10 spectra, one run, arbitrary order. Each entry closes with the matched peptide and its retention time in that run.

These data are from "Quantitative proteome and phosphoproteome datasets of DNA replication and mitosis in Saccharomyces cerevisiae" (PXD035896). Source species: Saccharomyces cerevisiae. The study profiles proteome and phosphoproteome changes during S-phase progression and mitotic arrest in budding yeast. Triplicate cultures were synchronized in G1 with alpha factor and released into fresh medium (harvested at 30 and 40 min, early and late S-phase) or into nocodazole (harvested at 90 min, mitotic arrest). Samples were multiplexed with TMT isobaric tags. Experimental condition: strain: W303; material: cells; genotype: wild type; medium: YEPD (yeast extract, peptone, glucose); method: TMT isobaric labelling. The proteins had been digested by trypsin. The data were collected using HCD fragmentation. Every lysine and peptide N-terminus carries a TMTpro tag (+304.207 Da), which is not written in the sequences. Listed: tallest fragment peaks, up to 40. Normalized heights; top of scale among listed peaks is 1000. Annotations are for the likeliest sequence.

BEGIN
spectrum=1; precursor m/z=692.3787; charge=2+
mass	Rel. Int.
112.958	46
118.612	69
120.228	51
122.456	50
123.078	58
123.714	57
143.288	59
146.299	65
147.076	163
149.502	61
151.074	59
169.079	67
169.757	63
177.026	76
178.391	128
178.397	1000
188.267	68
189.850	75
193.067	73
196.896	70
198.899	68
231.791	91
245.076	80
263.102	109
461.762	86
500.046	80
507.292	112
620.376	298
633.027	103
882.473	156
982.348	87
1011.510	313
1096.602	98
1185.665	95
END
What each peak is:
y1 147.076
b2 507.292
b3 620.376
b5 882.473
b6 1011.510
Proposed peptide: MAIFDELLQ (almost certain, 99%)
RT (min): 83.0

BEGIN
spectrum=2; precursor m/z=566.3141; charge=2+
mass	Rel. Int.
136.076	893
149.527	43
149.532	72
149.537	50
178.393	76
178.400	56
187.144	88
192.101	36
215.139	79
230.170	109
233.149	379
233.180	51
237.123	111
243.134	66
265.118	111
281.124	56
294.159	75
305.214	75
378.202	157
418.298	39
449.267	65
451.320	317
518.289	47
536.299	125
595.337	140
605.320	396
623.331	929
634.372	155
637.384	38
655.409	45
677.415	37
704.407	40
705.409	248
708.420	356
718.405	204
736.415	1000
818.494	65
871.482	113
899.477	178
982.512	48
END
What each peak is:
y2 233.149
b2 449.267
b3 536.299
b4 623.331
b5 736.415
b6 899.477
y2-18 215.139
y3-18 378.202
b3-18 518.289
b4-18 605.320
b5-18 718.405
b7-18 982.512
a4 595.337
a5 708.420
a6 871.482
internal YT-28 237.123
internal YT 265.118
immonium Y 136.076
intact tag 305.214
Proposed peptide: GSSSLYTL (almost certain, 99%)
RT (min): 27.1

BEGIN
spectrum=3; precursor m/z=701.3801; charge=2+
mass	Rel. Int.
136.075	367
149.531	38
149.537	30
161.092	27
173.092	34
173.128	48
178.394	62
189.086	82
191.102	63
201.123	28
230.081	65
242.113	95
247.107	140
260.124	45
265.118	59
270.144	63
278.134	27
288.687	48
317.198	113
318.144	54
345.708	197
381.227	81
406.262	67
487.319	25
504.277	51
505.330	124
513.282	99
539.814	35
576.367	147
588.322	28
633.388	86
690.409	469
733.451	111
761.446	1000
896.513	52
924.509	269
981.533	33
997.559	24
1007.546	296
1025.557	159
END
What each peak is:
y2 191.102
y3 278.134
b1 406.262
b2 505.330
b3 576.367
b4 633.388
b5 690.409
b6 761.446
b7 924.509
b8 1025.557
y2-18 173.092
y3-18 260.124
b2-18 487.319
b8-18 1007.546
a6 733.451
a7 896.513
a8 997.559
internal ST-28 161.092
internal TV-28 173.128
internal ST 189.086
internal TV 201.123
internal YT-18 247.107
internal YT 265.118
immonium Y 136.075
Proposed peptide: TVAGGAYTVSTA (almost certain, 99%)
RT (min): 14.2

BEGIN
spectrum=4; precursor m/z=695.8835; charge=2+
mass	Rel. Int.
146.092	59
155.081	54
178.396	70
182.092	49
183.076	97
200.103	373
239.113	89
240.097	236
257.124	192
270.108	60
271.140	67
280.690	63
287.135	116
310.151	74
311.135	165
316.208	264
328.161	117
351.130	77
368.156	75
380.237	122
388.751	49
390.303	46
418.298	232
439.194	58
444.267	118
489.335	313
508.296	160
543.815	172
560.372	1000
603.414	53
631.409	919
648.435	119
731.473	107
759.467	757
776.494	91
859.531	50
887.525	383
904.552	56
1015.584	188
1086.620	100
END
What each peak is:
b1 418.298
b2 489.335
b3 560.372
b4 631.409
b5 759.467
b6 887.525
b7 1015.584
b8 1086.620
y3-18 287.135
a1 390.303
a4 603.414
a5 731.473
a6 859.531
internal AQ 200.103
internal QQ 257.124
internal AAQ 271.140
internal AQQ 328.161
Proposed peptide: LAAAQQQAQAS (almost certain, 99%)
RT (min): 8.4

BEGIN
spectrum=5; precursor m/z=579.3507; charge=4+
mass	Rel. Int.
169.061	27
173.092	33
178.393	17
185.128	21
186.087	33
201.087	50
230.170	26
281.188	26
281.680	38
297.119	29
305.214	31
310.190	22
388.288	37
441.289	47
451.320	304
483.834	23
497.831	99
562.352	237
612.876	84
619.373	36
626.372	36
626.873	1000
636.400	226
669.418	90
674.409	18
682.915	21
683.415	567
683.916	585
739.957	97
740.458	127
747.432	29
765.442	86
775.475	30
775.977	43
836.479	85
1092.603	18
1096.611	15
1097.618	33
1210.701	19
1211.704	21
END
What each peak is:
y1 451.320
y3 636.400
y4 765.442
y5 836.479
b3^2+ 441.289
b4^2+ 497.831
b5^2+ 562.352
b6^2+ 626.873
b7^2+ 683.415
b8^2+ 739.957
b9^2+ 775.475
y2-17^2+ 281.680
y3-17 619.373
y3-17^2+ 310.190
y4-18 747.432
b7-18^2+ 674.409
internal AE-28 173.092
internal IA 185.128
internal GQ 186.087
internal AE 201.087
intact tag 305.214
b7^2+ iso1 683.916
b8^2+ iso1 740.458
b9^2+ iso1 775.977
Proposed peptide: KGSLEEIIAEGQK (almost certain, 99%)
RT (min): 39.1

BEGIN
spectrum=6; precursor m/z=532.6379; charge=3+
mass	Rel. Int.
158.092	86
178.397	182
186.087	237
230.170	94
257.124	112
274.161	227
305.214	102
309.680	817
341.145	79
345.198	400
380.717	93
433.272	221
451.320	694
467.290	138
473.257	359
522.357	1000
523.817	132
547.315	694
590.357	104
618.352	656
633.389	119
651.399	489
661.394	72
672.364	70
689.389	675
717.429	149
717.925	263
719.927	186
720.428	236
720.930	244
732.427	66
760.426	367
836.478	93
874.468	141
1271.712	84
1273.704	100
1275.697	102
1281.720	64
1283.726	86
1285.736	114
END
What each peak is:
y1 451.320
y2 522.357
y3 651.399
y5 836.478
b1 433.272
b2 547.315
b3 618.352
b4 689.389
b5 760.426
b6 874.468
y3-18 633.389
b4-17 672.364
a3 590.357
a4 661.394
a5 732.427
internal NA-28 158.092
internal NA 186.087
internal NAA 257.124
intact tag 305.214
Proposed peptide: QNAAANAEAK (almost certain, 99%)
RT (min): 6.5

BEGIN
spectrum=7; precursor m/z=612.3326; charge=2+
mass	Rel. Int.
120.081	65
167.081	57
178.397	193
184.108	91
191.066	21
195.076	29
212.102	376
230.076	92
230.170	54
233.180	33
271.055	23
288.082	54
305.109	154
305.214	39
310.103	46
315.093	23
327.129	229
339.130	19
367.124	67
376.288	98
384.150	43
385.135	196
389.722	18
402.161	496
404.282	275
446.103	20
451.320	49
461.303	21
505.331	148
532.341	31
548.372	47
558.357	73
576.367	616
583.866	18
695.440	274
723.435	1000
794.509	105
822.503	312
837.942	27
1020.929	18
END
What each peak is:
y2 191.066
y3 305.109
y4 402.161
b1 404.282
b2 505.331
b3 576.367
b4 723.435
b5 822.503
y3-17 288.082
y4-18 384.150
y4-17 385.135
b3-18 558.357
a1 376.288
a3 548.372
a4 695.440
a5 794.509
internal PN-28 184.108
internal PN 212.102
internal ND 230.076
internal PND 327.129
immonium F 120.081
intact tag 305.214
Proposed peptide: VTAFVPNDG (almost certain, 99%)
RT (min): 30.7

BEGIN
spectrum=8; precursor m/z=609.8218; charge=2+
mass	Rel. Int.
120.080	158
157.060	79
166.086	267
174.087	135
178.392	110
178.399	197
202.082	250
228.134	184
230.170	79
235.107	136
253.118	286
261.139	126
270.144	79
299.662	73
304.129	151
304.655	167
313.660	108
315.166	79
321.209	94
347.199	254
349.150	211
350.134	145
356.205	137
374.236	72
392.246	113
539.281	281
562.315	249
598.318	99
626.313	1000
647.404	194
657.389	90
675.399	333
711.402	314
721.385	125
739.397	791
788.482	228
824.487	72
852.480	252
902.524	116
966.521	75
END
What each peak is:
y1 166.086
y2 253.118
b1 392.246
b2 539.281
b3 626.313
b4 739.397
b5 852.480
b6 966.521
y2-18 235.107
y3-18 349.150
y3-17 350.134
b3-64 562.315
b4-64 675.399
b4-18 721.385
b5-64 788.482
b6-64 902.524
a3 598.318
a4 711.402
a5 824.487
internal NS-28 174.087
internal NS 202.082
internal LN 228.134
internal LNS 315.166
immonium F 120.080
Proposed peptide: SM[+15.9949]SILNSF (almost certain, 99%)
RT (min): 40.8

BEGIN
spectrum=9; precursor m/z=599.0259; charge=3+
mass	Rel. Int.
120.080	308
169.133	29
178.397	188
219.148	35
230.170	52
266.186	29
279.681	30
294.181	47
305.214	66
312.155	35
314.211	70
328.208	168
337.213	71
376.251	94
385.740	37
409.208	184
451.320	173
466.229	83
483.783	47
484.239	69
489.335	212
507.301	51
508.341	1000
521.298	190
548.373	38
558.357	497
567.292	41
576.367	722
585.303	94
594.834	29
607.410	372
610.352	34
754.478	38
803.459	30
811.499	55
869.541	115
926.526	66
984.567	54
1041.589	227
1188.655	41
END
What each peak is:
y1 451.320
y2 508.341
y3 607.410
y4 754.478
y5 811.499
y6 926.526
y9^2+ 610.352
b1 376.251
b2 489.335
b3 576.367
b6 869.541
b7 984.567
b8 1041.589
b9 1188.655
b3-18 558.357
a3 548.373
internal PPV 294.181
internal PVD 312.155
internal PPVD 409.208
internal PPVDG 466.229
immonium F 120.080
intact tag 305.214
Proposed peptide: ALSPPVDGFVGK (almost certain, 99%)
RT (min): 43.2

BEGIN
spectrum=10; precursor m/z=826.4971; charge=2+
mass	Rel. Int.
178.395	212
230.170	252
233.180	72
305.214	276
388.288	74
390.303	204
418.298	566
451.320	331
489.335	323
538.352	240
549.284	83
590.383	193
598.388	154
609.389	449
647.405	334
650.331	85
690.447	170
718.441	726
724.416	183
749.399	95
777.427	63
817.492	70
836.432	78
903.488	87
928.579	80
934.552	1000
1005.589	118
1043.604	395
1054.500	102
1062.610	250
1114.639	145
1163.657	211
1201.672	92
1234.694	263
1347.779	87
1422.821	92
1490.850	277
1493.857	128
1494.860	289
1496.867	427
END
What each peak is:
y1 451.320
y2 538.352
y3 609.389
y4 724.416
y6 934.552
y7 1005.589
y8 1062.610
y9 1163.657
y10 1234.694
b1 418.298
b2 489.335
b3 590.383
b4 647.405
b5 718.441
b7 928.579
b8 1043.604
b9 1114.639
b10 1201.672
a1 390.303
a5 690.447
parent-18^2+ 817.492
intact tag 305.214
Proposed peptide: LATGAPLDASK (almost certain, 99%)
RT (min): 25.1